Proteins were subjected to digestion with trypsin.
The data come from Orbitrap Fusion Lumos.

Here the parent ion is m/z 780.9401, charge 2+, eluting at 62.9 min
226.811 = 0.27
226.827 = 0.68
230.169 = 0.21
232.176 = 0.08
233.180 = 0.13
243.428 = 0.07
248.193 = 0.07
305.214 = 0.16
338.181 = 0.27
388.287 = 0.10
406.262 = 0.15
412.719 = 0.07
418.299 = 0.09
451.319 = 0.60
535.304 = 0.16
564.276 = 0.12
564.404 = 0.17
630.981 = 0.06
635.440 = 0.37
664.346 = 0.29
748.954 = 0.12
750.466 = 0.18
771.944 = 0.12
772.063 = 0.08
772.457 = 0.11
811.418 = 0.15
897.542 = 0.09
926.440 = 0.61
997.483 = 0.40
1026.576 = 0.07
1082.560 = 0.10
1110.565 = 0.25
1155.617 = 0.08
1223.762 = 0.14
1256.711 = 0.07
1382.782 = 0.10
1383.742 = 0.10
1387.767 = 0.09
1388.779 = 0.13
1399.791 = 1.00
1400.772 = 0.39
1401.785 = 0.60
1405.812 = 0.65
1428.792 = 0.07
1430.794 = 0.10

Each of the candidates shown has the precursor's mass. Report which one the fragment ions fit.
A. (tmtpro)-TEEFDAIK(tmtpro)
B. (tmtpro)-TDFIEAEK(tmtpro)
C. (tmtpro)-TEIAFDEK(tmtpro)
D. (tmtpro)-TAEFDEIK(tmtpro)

A fits best. b and y ions with a match: 14 for A, 4 for B, 6 for C and 6 for D.

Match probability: 99%
Annotated peaks:
ion	m/z
y1	451.319
y2	564.404
y3	635.440
y4	750.466
y5	897.542
y6	1026.576
y7	1155.617
b1	406.262
b2	535.304
b3	664.346
b4	811.418
b5	926.440
b6	997.483
b7	1110.565
a7	1082.560
prec-18^2	771.944
whole tag	305.214